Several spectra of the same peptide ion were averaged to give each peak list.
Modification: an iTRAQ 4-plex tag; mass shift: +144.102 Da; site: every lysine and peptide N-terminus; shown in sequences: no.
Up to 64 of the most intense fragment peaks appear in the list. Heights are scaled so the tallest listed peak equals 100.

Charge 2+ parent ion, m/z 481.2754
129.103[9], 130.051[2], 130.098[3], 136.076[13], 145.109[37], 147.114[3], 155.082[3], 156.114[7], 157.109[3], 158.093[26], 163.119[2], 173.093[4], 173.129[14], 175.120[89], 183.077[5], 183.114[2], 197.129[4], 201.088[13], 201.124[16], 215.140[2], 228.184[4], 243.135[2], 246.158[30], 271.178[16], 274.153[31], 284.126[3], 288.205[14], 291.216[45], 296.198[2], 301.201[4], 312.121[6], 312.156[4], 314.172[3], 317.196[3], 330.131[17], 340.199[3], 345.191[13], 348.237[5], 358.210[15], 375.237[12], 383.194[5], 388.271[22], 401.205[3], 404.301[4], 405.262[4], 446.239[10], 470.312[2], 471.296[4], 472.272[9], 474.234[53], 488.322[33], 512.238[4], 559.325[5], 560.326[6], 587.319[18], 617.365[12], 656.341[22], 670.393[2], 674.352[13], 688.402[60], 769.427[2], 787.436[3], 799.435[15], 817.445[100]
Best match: EAEISLR - secure
Modifications: only the fixed ones | Molecular formula: C38[13C]3H72N11[15N]O14 | Explained intensity: 67%
Ion assignments: {"145.109": "tag ion", "157.109": "y1-18", "158.093": "y1-17", "173.093": "int(AE-28)", "173.129": "int(IS-28)", "175.120": "y1", "183.077": "int(AE-18)", "183.114": "int(IS-18)", "201.088": "int(AE)", "201.124": "int(IS)", "215.140": "int(EI-28)", "243.135": "int(EI)", "246.158": "a1", "271.178": "y2-17", "274.153": "b1", "288.205": "y2", "314.172": "int(AEI)", "317.196": "a2", "345.191": "b2", "358.210": "y3-17", "375.237": "y3", "401.205": "int(AEIS)", "446.239": "a3", "470.312": "y4-18", "471.296": "y4-17", "472.272": "p-18^2", "474.234": "b3", "488.322": "y4", "559.325": "a4", "587.319": "b4", "617.365": "y5", "656.341": "b5-18", "670.393": "y6-18", "674.352": "b5", "688.402": "y6", "769.427": "b6-18", "787.436": "b6"}

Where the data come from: Sampled organism(s): Plasmodium falciparum. The fragmentation method was HCD.